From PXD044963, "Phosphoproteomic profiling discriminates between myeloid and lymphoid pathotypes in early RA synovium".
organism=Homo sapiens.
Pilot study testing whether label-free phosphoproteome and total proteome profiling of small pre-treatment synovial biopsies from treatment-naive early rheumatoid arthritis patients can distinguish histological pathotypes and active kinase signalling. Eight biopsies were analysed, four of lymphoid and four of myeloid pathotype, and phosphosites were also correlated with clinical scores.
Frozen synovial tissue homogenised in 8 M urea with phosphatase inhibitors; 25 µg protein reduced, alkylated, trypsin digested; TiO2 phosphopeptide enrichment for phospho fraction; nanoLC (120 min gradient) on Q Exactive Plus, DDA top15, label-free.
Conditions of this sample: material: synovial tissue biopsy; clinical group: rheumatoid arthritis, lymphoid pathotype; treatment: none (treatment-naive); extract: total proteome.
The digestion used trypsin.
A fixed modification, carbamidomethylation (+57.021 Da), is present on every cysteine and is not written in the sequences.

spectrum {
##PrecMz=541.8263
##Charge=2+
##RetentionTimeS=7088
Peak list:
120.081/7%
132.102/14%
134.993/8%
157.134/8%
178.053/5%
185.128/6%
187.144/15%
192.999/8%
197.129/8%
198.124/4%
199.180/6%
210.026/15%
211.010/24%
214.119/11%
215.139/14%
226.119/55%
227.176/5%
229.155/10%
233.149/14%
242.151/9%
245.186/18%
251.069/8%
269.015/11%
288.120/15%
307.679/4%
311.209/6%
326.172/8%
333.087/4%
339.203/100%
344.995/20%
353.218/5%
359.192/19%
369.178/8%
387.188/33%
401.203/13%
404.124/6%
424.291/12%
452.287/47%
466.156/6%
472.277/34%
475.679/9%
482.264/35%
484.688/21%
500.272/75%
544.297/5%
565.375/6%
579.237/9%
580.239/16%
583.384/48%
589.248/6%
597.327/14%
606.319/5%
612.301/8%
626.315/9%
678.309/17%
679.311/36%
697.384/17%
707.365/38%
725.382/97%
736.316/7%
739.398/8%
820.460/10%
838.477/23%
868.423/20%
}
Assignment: ITEGVPQLLI, probability 0.99
Modified residues: none | Error: -0.2 ppm | Matched intensity: 53% | Cleavages seen: 7 of 9 | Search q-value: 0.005 | Protein: Collagen alpha-3(VI) chain (COL6A3, P12111) | Location: 1128-1137 | Neutral mass: 1081.638 Da | Specificity: one end was not made by the enzyme
Peak assignments:
* 132.102 = y1+
* 187.144 = a2+
* 197.129 = b2-H2O+
* 215.139 = b2+
* 227.176 = y2-H2O+
* 245.186 = y2+
* 288.120 = int TEG
* 326.172 = b3-H2O+
* 339.203 = int PQL
* 387.188 = int TEGV
* 401.203 = b4+
* 452.287 = int PQLL
* 472.277 = a5+
* 482.264 = b5-H2O+
* 500.272 = b5+
* 583.384 = y5+
* 597.327 = b6+
* 697.384 = a7+
* 725.382 = b7+
* 820.460 = b8-H2O+